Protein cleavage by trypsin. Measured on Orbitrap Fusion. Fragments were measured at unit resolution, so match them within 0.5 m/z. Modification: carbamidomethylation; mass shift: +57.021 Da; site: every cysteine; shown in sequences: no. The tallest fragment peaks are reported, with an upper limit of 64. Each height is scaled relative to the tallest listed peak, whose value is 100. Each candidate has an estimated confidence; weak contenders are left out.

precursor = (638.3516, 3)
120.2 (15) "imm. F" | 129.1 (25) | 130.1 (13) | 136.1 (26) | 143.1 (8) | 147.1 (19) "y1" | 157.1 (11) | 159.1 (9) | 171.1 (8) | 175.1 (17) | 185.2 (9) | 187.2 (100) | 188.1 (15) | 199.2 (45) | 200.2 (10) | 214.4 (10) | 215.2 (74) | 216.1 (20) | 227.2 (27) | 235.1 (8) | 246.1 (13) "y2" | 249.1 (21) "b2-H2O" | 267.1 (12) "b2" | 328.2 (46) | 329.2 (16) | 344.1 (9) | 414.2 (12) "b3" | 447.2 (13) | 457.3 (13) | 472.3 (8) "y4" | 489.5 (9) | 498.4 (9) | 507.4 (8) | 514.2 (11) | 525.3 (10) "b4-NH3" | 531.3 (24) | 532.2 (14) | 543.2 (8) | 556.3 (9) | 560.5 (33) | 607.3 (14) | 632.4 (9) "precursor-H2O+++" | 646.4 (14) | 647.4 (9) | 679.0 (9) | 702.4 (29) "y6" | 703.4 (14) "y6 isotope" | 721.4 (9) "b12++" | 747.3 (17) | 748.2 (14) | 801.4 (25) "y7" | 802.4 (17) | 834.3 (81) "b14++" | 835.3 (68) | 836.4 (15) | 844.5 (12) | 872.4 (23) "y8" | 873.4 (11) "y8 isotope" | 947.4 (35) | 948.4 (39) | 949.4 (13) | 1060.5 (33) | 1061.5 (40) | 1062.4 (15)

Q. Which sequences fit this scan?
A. EHFKEEQLAVTELIVK, secure, 99%

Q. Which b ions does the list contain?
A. b2, b3, b12 and b14.